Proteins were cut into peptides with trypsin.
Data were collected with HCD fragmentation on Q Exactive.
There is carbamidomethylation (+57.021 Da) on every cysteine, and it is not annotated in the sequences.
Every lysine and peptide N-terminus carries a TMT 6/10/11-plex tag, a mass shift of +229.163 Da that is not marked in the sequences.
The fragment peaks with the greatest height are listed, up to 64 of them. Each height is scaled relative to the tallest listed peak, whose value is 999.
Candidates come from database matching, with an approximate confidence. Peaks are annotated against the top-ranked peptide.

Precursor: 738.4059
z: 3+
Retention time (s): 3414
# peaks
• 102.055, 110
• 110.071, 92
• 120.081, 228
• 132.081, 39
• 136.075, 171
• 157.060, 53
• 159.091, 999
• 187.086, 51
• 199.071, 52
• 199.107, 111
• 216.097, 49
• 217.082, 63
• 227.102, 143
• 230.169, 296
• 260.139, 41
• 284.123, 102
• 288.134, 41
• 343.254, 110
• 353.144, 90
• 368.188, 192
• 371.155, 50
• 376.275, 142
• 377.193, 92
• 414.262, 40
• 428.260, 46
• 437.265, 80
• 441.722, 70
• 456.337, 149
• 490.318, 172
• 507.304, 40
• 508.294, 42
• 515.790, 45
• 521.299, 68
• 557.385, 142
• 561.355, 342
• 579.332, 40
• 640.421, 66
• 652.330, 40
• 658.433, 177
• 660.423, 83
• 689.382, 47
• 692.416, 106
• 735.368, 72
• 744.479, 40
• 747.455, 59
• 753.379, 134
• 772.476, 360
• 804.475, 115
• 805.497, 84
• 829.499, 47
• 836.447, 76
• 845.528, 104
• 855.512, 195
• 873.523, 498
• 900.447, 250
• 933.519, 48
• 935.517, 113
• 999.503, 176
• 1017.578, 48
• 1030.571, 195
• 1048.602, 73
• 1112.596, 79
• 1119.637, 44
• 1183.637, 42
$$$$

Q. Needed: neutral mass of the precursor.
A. (m/z − 1.00728) × 3 = 2212.196 Da.

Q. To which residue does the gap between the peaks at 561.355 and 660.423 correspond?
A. A residue mass of 99.068, that of valine (V), matches the observed gap of 99.068.

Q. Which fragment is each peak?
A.
ion	m/z
immonium E	102.06
immonium F	120.08
whole tag	230.17
internal PEG	284.12
internal PEGS	371.16
y1	376.28
y2	490.32
y8(2+)	515.79
y13(3+)	521.30
y3	561.36
b3	652.33
y4	660.42
b4-CH4SO	689.38
b4-H2O	735.37
y5	747.46
b4	753.38
y6	804.48
b5-CH4SO	836.45
b5	900.45
y7	933.52
b6-CH4SO	935.52
y8	1030.57
b7-CH4SO	1048.60
b7	1112.60
b8-CH4SO	1119.64
b8	1183.64

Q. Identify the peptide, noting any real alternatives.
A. FM(+15.99)QTFVLAPEGSVANK [very high]